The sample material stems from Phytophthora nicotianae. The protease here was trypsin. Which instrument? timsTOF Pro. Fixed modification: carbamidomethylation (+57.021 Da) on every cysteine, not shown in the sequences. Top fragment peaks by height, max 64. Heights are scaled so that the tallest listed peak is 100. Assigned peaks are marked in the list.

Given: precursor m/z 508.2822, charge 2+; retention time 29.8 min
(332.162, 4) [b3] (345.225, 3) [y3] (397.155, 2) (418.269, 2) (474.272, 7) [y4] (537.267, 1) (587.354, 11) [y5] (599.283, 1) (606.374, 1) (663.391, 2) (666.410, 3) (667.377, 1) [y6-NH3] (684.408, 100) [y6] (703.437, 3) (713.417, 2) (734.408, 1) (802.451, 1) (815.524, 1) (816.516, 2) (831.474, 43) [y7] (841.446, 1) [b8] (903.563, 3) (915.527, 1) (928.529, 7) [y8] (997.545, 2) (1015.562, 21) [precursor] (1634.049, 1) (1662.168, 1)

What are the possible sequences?
#1 SPFPLEGLR: high

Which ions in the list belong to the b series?
b3 and b8.

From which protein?
non-specific serine/threonine protein kinase (L917_10181, W2L3P3), residues 241 to 249 (not unique: other genes encoding it, 2).

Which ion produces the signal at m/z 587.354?
The signal at m/z 587.354 is annotated y5: the last 5 residues (LEGLR), charge 1+.